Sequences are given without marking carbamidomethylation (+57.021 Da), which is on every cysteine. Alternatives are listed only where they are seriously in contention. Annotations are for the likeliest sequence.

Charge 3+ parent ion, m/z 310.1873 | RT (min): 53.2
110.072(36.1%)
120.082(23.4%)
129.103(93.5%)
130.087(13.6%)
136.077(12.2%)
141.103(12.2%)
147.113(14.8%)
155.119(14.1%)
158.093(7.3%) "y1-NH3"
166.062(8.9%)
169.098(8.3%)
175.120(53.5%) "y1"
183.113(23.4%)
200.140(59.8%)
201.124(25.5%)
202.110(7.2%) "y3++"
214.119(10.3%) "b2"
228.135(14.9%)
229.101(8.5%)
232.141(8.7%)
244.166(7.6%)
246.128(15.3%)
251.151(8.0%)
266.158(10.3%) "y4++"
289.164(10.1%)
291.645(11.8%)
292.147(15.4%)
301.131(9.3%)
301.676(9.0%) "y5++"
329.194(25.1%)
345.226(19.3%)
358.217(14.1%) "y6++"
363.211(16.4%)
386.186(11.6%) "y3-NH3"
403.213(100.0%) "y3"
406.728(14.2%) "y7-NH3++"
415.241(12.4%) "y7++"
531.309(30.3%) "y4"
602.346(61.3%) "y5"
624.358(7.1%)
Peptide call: VNLAKPMR (confidence 0.99)
PTMs: none; Molecular formula: C40H73N13O10S; Mass error: +8.2 ppm; From protein: Peptidyl-prolyl cis-trans isomerase E (PPIE, Q9UNP9); Protein's organism: Homo sapiens; Observed mass: 927.540 Da; Order not shown by the fragments: P6-M7

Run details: Species of origin: Homo sapiens. Protein digestion was performed with trypsin. The technique used to fragment the peptides was HCD.